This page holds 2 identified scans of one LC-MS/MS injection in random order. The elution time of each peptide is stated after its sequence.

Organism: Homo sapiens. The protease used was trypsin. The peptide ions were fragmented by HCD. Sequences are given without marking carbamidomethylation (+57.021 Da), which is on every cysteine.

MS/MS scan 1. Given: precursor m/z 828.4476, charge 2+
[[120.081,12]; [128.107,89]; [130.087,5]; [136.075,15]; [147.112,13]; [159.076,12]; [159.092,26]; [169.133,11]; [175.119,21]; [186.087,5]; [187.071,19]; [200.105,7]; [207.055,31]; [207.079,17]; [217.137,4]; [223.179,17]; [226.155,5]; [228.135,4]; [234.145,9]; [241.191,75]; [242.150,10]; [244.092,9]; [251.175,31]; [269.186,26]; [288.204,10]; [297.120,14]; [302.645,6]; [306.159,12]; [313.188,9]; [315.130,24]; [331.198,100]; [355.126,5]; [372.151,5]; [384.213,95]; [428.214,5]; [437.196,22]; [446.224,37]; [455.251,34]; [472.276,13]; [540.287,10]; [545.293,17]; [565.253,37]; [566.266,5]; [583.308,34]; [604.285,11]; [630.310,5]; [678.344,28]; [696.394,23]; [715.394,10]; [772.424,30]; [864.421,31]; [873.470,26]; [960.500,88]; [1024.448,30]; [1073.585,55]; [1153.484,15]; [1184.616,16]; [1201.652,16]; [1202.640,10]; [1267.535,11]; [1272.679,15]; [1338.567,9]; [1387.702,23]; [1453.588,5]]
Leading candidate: [Acetyl]-LLDAQLSTGGIVDPSK, 0.99
Annotation: y3 331.198; b3 384.213; a1 128.107; y10 960.500; a2 241.191; y11 1073.585; y4 446.224; b4 455.251; b5 583.308; b2-H2O 251.175; y8 772.424; y9 873.470; b2 269.186; int DAQ 315.130; y14 1387.702; b6 696.394; int DA 187.071; y5 545.293; y12 1201.652; y12-NH3 1184.616; y13 1272.679; y1 147.112; int TG 159.076; int QL 242.150; y7 715.394; y3-H2O 313.188; y2 234.145; int AQ 200.105; y4-H2O 428.214; y1-NH3 130.087; int GGI 228.135
RT: 160.6 min

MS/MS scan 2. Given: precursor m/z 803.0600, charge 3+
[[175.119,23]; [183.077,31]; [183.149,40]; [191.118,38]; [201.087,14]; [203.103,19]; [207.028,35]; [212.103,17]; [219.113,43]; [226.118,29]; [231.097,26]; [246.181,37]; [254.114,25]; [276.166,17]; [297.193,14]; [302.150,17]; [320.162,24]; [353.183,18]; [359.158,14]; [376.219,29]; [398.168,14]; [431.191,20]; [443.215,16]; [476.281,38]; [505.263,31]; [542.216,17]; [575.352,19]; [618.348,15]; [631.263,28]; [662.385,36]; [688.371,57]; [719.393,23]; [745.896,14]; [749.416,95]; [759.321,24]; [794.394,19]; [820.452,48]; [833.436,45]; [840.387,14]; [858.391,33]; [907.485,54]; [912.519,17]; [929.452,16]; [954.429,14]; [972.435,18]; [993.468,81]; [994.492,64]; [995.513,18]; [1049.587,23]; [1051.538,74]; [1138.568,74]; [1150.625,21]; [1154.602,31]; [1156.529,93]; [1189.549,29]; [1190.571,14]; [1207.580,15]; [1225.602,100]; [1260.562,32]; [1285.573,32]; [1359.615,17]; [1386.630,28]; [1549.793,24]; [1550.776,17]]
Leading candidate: [Acetyl]-ASASGSGAQVGGPISSGSSASSVTVTR, 0.99
Annotation: y13 1225.602; y7 749.416; y12 1138.568; y11 1051.538; y9 907.485; y8 820.452; y4 476.281; y6 662.385; b10 858.391; b2-H2O 183.077; b8 631.263; b3-H2O 254.114; b9 759.321; y17 1549.793; y1 175.119; y5 575.352; b12 972.435; b7-H2O 542.216; int GGP 212.103; y2 276.166; y13-H2O 1207.580; b12-H2O 954.429; b5-H2O 398.168; b4 359.158; b2 201.087; b10-H2O 840.387
RT: 83.4 min